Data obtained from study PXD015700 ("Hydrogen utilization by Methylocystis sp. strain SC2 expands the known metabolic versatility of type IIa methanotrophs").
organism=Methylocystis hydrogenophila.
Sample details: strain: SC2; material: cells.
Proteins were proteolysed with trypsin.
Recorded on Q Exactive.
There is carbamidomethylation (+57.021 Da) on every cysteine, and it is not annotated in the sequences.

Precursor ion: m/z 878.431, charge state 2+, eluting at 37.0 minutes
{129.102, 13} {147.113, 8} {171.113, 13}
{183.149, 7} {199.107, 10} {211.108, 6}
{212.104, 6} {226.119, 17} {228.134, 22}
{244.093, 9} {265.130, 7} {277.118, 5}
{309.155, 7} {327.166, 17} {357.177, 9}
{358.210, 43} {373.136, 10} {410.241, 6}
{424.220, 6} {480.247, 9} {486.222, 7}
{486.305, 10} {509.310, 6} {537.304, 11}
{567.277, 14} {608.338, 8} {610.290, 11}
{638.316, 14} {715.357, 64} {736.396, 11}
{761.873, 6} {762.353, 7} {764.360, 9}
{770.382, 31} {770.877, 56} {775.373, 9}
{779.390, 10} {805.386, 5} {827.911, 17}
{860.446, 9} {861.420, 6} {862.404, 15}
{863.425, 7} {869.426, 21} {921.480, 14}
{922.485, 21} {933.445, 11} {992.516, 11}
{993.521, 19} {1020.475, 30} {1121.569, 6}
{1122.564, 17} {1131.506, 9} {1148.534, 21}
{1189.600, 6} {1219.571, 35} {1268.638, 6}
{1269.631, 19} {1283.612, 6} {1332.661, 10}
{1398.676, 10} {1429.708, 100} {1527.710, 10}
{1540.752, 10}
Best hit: TPQPIAQSASHASGFEK (confidence 90%)
PTMs: none | Chemical formula: C76H118N22O26 | Theoretical neutral mass: 1754.8588 Da | Matched intensity: 67%
Marked peaks:
- 147.113: y1
- 480.247: y4
- 567.277: y5
- 638.316: y6
- 775.373: y7
- 862.404: y8
- 933.445: y9
- 1020.475: y10
- 1148.534: y11
- 1219.571: y12
- 610.290: y12^2
- 1332.661: y13
- 1429.708: y14
- 715.357: y14^2
- 779.390: y15^2
- 827.911: y16^2
- 199.107: b2
- 327.166: b3
- 424.220: b4
- 537.304: b5
- 608.338: b6
- 736.396: b7
- 1189.600: b12
- 805.386: b16^2
- 129.102: y1-H2O
- 1131.506: y11-NH3
- 1540.752: y15-NH3
- 770.382: y15-H2O^2
- 770.877: y15-NH3^2
- 309.155: b3-H2O
- 171.113: a2
- 509.310: a5
- 869.426: p-H2O^2
- 226.119: internal-PQ
- 277.118: internal-FE
- 410.241: internal-QPIA